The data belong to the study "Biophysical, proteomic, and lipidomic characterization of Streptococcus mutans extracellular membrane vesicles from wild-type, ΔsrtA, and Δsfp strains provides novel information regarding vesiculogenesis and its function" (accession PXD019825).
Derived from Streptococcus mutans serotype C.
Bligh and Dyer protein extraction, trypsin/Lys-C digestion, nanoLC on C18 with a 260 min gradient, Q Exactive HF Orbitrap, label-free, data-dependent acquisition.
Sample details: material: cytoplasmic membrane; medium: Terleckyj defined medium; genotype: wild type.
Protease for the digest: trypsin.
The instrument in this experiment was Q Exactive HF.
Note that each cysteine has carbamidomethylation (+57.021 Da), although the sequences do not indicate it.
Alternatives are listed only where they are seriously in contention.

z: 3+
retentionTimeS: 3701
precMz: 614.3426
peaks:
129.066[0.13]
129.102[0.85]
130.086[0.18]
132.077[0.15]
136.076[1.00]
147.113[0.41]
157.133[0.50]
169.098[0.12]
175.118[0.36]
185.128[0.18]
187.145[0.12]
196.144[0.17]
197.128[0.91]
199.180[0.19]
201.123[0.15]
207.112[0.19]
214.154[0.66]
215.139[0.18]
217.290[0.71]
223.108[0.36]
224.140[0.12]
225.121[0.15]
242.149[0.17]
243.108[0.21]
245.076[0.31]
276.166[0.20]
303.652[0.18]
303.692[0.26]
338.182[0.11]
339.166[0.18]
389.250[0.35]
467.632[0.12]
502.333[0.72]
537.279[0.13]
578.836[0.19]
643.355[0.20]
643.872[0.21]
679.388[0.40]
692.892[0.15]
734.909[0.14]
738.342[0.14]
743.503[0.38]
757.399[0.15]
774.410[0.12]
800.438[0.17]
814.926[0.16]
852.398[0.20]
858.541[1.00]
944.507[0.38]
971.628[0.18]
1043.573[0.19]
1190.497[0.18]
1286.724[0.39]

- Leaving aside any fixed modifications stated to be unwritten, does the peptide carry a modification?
  Negative.

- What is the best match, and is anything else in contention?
  QLNQASNNIDKLLITR, probability 0.90

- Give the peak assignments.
  175.12 y1+ +R
276.17 y2+ +T
389.25 y3+ +I
502.33 y4+ +L
743.50 y6+ +KL
858.54 y7+ +D
971.63 y8+ +I
1286.72 y11+ +SNN
643.87 y11++
679.39 y12++ +A
800.44 y14++ +NQ
242.15 b2+ +QL
734.91 y13-NH3++
224.14 b2-H2O+
225.12 b2-NH3+
338.18 b3-H2O+
339.17 b3-NH3+
537.28 b5-H2O+
738.34 b7-H2O+
852.40 b8-H2O+
214.15 a2+
187.15 internal-IT-CO
197.13 internal-IT-H2O
215.14 internal-IT
243.11 internal-NQ

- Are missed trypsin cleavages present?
  1 left uncut: after K11.

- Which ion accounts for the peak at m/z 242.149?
  For m/z 242.149, the assignment is b2+: the first 2 residues (QL), charge 1+.

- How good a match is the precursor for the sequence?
  The calculated m/z equals 614.3462; accordingly, the error equals -5.8 ppm.